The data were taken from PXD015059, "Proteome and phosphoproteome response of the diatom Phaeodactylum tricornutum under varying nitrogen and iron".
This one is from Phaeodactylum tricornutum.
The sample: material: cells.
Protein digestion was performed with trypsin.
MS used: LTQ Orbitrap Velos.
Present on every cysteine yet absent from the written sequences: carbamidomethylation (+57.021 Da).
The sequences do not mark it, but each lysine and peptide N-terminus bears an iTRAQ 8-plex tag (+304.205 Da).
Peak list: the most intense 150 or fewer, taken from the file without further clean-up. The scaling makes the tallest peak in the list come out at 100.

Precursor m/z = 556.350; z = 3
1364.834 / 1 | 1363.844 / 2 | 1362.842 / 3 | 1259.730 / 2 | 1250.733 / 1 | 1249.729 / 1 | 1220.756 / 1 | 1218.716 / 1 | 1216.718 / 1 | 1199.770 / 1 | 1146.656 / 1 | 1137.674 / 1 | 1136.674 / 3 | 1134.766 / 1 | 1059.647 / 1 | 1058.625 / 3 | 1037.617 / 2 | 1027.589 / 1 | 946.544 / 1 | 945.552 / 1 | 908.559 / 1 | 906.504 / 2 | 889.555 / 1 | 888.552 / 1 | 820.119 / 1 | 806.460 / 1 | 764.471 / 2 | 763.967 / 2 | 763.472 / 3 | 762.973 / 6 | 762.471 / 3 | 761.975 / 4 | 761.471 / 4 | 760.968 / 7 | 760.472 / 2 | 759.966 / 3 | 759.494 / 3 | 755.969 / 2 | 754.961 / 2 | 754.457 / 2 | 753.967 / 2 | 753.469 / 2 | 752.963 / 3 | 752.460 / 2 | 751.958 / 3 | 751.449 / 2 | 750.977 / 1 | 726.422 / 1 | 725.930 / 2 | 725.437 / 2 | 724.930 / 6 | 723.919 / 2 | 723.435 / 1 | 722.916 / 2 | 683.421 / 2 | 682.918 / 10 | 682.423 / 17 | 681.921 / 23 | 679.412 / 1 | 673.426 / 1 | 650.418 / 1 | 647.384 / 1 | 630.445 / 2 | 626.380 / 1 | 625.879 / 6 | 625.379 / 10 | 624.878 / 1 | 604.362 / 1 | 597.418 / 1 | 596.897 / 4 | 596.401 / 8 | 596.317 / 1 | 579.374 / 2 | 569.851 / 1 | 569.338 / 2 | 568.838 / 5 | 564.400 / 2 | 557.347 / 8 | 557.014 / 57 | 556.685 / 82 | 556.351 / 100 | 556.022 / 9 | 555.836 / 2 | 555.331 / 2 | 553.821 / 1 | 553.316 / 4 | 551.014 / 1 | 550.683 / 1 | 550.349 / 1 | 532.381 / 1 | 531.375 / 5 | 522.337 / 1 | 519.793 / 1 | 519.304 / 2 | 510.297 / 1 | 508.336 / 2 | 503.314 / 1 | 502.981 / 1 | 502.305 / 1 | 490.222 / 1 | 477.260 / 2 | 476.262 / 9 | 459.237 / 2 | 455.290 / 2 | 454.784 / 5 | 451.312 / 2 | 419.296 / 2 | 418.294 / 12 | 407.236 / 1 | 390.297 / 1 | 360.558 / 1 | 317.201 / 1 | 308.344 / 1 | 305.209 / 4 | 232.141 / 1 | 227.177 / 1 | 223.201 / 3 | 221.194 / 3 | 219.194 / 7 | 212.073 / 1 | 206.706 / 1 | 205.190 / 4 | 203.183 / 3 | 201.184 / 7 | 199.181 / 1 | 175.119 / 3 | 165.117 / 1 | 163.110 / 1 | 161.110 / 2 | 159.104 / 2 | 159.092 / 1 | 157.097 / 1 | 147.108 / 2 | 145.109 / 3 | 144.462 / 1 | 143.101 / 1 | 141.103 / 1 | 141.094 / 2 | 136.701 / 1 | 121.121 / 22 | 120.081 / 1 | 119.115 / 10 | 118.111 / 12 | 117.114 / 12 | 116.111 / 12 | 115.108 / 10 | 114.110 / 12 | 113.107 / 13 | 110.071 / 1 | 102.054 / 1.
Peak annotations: y1 175.12, y2 232.14, y4 476.26, y5 908.56, y5²⁺ 454.78, y6 1037.62, y6²⁺ 519.30, y7 1136.67, y7²⁺ 568.84, y8²⁺ 625.38, b1 418.29, b2 531.38, b3 630.45, b4 759.49, b5²⁺ 596.40, y4-NH3 459.24, y6-H2O²⁺ 510.30, a1 390.30, precursor-H2O³⁺ 550.35, precursor-NH3³⁺ 550.68, precursor³⁺ 556.35, immonium E 102.05, tag reporter 113.11, tag reporter 114.11, tag reporter 115.11, tag reporter 116.11, tag reporter 117.11, tag reporter 118.11, tag reporter 119.12, tag reporter 121.12, b1 M+1 419.30, y5²⁺ M+1 455.29, b2 M+1 532.38, precursor-NH3³⁺ M+1 551.01, precursor³⁺ M+1 556.69, y7²⁺ M+1 569.34, b5²⁺ M+1 596.90, y8²⁺ M+1 625.88, y8²⁺ M+2 626.38, y7 M+1 1137.67
Assignment: LIVEKPFGR
Conf.: 99%
Not ruled out: none found
Molecular formula: C64[13C]14H131N19[15N]2O18
Calculated mass: 1666.0391 Da
Explained intensity: 54%
Cleavages seen: 7 of 8
Protein: glucose-6-phosphate dehydrogenase (NADP(+)) (PTTT1_LOCUS6540, A0A8J9SF51)
Position in protein: 176-184
Species: Phaeodactylum tricornutum
Observed mass: 1666.028 Da
Residues whose order the peaks leave open: P6-F7